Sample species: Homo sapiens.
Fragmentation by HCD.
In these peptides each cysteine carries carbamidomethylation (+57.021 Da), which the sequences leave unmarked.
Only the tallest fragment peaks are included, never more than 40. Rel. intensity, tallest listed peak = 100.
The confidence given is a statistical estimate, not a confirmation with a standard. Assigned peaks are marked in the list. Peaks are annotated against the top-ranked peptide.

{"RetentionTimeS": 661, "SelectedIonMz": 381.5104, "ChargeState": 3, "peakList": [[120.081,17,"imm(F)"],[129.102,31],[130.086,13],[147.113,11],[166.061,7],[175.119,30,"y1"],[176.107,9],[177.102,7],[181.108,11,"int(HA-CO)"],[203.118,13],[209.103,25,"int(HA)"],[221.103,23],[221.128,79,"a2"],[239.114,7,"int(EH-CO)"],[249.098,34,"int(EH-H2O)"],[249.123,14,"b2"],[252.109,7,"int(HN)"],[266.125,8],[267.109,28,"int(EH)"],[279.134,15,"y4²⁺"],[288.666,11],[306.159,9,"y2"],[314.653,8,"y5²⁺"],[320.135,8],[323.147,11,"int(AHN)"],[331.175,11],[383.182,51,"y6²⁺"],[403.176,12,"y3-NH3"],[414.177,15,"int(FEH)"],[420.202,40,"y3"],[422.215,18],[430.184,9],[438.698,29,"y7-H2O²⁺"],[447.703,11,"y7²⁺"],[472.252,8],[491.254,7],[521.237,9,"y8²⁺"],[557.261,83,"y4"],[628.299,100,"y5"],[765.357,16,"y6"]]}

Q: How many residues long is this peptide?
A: 9 residues long.

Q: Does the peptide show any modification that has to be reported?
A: No, there is none to report.

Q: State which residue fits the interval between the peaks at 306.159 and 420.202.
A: gap=114.043; residue=asparagine (N); residue mass=114.043

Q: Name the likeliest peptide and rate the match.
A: TFEHAHNMR (0.99)

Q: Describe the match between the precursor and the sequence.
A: The computed m/z is 381.5102; the error is therefore +0.6 ppm.

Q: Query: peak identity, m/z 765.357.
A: m/z: 765.357 | Ion: y6 | Description: the last 6 residues (HAHNMR), charge 1+